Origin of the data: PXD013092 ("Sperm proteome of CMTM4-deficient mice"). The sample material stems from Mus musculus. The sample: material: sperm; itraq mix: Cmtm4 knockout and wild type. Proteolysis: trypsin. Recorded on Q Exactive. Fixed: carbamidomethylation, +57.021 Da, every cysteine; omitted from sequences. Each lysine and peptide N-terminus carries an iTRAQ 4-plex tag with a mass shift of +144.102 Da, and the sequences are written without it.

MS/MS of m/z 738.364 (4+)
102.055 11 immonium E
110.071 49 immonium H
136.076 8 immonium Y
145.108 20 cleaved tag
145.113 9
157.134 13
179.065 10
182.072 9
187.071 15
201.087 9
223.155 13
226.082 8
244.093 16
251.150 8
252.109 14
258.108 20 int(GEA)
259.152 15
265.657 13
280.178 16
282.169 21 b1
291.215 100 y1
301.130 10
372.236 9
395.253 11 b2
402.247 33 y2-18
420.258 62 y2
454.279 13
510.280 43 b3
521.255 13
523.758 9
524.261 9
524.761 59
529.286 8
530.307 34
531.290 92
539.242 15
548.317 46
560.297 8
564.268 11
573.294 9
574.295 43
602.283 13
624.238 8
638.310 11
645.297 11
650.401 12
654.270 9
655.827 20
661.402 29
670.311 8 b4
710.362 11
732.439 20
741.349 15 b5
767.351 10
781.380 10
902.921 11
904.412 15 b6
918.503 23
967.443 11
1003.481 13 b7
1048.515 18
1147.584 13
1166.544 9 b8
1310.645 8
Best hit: HIDCAYVYHNENEVGEAIKEK, fairly confident
Molecular formula: C121[13C]9H200N33[15N]3O40S; Explained intensity: 35%; Cleavages seen: 10 of 20; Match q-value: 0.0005; Protein: aldose reductase (Akr1b7, Q3UGS8); Measured neutral mass: 2949.427 Da